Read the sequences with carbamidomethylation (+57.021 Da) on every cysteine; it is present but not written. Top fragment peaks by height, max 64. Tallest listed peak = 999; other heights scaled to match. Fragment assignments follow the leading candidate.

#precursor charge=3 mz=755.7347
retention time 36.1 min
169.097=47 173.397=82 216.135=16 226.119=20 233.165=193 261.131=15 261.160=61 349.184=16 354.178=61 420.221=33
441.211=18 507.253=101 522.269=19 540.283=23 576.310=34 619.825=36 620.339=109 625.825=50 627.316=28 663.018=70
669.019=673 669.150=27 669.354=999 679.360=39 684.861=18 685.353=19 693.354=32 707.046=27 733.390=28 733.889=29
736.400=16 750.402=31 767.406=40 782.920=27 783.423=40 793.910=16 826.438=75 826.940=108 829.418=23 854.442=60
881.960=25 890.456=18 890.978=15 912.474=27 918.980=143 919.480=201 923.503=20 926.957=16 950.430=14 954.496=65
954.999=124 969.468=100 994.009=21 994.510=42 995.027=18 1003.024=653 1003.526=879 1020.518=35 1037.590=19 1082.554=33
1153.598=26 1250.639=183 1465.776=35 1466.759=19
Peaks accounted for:
mz,ion
349.18,y3
420.22,y4
507.25,y5
620.34,y6
767.41,y7
854.44,y8
969.47,y9
1082.55,y10
1153.60,y11
1250.64,y12
625.83,y12²⁺
1465.78,y14
733.39,y14²⁺
782.92,y15²⁺
826.44,y16²⁺
890.46,y17²⁺
918.98,y18²⁺
954.50,y19²⁺
1003.02,y20²⁺
669.02,y20³⁺
261.16,b2
923.50,b18²⁺
881.96,y17-NH3²⁺
994.51,y20-NH3²⁺
994.01,b20-NH3²⁺
233.17,a2
226.12,internal PAG
354.18,internal PAGQ
441.21,internal PAGQS
540.28,internal PAGQSV
669.35,y20³⁺ isotope
733.89,y14²⁺ isotope
783.42,y15²⁺ isotope
826.94,y16²⁺ isotope
919.48,y18²⁺ isotope
955.00,y19²⁺ isotope
1003.53,y20²⁺ isotope
Rank 1: FIPAGQSVSKPAIDSFLSASSR
P(correct): 0.99
PTMs: none | Chemical formula: C101H161N27O32 | Calculated mass: 2264.1801 Da | Mass error: +1.0 ppm | Matched intensity: 88% | Cleavages seen: 17 of 21 | Neutral mass: 2264.182 Da

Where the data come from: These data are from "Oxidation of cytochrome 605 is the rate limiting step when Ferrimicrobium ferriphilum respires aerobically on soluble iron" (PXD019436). Species: Ferrimicrobium acidiphilum DSM 19497. Recorded for this sample: run type: fraction series; strain: DSM 19497; material: cells; fraction: basic reverse phase fraction 04. The protease used was trypsin. Recorded with HCD fragmentation (instrument: Orbitrap Fusion).